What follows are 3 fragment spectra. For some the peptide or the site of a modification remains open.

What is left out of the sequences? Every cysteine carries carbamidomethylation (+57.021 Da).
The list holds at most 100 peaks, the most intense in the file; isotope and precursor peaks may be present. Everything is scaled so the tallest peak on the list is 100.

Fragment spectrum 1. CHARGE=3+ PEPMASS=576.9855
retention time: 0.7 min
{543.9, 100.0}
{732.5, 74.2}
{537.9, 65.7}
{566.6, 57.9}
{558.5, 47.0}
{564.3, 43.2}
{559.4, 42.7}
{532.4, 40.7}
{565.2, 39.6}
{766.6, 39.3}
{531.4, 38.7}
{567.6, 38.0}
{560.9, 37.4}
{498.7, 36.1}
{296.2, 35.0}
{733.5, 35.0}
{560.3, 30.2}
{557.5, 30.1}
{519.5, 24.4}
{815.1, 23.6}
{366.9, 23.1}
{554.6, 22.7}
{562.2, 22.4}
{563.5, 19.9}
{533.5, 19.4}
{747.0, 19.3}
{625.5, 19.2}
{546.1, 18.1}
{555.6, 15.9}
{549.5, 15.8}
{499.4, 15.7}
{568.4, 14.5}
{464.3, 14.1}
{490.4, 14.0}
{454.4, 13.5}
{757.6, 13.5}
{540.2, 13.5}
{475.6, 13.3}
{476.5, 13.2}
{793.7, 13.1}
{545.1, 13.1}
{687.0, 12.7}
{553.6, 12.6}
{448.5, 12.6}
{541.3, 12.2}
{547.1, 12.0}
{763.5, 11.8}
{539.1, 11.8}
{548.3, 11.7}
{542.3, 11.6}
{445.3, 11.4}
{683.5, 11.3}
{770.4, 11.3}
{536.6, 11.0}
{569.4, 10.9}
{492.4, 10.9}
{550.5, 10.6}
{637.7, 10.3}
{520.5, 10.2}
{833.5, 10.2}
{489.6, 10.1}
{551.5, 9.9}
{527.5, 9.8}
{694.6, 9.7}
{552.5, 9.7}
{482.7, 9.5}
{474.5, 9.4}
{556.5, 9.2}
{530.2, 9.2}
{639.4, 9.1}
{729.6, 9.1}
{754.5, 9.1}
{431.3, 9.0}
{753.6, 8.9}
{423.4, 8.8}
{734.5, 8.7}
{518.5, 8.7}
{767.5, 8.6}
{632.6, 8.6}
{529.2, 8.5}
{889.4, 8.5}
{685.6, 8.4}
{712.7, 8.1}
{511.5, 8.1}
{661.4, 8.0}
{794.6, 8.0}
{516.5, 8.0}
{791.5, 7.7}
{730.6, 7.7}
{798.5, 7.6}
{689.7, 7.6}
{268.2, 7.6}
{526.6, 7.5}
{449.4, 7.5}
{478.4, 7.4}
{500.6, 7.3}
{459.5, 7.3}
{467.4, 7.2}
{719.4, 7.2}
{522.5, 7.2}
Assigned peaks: 732.5 y6; 498.7 b9^2+; 733.5 y6 M+1; 625.5 y11^2+; 757.6 y13^2+; 448.5 b8^2+; 833.5 y7; 474.5 y8^2+; 661.4 b12^2+; 791.5 b14^2+
Suggested sequence: TIYTSSKNTIVIPYK via the M+1 peak
P(correct): 85%
Lower-ranked matches: n/a
Modifications: none; Cleavages seen: 7 of 14

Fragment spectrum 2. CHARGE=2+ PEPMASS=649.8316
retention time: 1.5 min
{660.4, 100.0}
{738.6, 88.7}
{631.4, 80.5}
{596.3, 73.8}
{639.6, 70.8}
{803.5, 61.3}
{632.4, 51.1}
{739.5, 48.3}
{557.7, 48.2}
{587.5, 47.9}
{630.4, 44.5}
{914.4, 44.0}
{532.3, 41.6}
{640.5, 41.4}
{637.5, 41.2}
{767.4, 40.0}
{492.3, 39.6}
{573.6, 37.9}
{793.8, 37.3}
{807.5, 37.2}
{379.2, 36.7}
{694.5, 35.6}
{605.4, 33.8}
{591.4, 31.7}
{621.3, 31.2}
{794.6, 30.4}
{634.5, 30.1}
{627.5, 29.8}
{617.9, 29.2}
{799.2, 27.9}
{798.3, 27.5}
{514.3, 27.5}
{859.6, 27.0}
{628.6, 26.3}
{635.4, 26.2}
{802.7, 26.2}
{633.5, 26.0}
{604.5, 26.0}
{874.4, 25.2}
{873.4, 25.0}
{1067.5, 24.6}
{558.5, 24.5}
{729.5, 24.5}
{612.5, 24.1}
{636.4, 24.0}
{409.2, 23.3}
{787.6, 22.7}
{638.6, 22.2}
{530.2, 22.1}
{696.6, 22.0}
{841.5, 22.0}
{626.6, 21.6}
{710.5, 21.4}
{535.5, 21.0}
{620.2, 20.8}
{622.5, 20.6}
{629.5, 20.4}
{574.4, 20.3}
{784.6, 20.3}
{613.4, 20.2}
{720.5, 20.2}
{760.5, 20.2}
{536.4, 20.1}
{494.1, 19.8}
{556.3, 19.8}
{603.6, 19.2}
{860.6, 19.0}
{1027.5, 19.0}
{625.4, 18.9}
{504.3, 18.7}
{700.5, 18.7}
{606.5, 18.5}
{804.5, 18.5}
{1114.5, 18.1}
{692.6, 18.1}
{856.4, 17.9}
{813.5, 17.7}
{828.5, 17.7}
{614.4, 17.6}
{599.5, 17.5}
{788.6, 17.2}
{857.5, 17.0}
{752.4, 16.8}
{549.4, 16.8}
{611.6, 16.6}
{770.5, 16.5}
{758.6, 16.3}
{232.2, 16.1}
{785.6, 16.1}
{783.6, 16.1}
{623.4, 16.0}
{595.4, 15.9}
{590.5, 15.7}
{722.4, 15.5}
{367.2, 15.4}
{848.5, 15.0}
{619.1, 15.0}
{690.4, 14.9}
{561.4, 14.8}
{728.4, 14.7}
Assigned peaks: 914.4 y7; 532.3 b5; 767.4 y6; 514.3 b5-18 or y8^2+; 1067.5 b9; 1027.5 y8; 1114.5 y9; 232.2 y2; 367.2 b4-18
Suggested sequence: ALSLFCVIM(diox)GR
P(correct): 40%
Lower-ranked matches: n/a

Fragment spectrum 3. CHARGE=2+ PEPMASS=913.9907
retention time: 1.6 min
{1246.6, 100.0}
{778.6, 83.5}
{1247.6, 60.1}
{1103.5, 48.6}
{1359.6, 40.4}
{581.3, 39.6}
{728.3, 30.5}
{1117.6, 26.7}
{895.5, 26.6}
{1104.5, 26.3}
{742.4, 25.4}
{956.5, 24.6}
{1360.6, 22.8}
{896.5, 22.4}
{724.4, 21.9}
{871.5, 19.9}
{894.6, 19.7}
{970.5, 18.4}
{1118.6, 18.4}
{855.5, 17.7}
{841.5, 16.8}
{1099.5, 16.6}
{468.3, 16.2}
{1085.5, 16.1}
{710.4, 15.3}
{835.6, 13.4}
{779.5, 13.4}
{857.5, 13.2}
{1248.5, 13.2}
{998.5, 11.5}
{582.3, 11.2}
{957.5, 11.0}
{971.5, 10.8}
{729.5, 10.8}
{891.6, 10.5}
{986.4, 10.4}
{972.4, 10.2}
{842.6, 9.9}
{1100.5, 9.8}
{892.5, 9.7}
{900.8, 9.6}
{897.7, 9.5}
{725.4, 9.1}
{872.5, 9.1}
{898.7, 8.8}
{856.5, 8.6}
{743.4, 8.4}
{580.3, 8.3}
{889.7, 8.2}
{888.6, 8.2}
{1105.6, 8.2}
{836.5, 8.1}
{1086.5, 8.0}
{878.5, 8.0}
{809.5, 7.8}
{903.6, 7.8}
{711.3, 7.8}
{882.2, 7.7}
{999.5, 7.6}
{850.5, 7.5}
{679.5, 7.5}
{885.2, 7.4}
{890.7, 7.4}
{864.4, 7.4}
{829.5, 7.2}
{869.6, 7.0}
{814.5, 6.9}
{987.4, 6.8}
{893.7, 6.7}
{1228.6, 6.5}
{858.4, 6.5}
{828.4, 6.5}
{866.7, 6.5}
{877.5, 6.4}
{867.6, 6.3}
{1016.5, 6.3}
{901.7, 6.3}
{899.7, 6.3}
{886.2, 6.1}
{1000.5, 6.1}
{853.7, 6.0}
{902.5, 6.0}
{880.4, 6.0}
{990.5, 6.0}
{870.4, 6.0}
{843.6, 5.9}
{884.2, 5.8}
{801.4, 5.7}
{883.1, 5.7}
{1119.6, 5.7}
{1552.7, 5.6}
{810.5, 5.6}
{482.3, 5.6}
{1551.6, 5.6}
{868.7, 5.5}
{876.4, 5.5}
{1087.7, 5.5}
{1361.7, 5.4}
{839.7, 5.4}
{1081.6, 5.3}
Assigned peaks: 1246.6 y10; 778.6 y13^2+; 1247.6 y10 M+1; 1103.5 y9; 1359.6 y11; 581.3 b6; 728.3 y6; 1104.5 y9 M+1; 956.5 y8; 1360.6 y11 M+1; 724.4 b7; 871.5 b8; 841.5 y7; 1099.5 b10; 468.3 b5; 710.4 y6-18; 582.3 b6 M+1; 957.5 y8 M+1; 729.5 y6 M+1; 986.4 b9; 842.6 y7 M+1; 1100.5 b10 M+1; 725.4 b7 M+1; 872.5 b8 M+1; 864.4 y15^2+; 987.4 b9 M+1; 1228.6 y10-18; 1552.7 b14 M+1; 1551.6 b14; 1081.6 b10-18
Suggested sequence: VGDPVIE(me)FDLPLLEEK
P(correct): 65%
Lower-ranked matches: VGDPVIEFDLPLLE(me)EK (prob. 15%); VGDPVIEFDLPLLEE(me)K (prob. 5%)
Localization is not certain.

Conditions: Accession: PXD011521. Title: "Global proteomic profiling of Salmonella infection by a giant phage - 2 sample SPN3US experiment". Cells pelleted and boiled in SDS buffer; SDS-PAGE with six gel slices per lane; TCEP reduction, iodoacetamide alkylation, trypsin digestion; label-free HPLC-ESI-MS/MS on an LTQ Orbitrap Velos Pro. Enzyme: trypsin. Instrument = LTQ Orbitrap Velos. Fragment masses are of low resolution, good to about 0.5 m/z.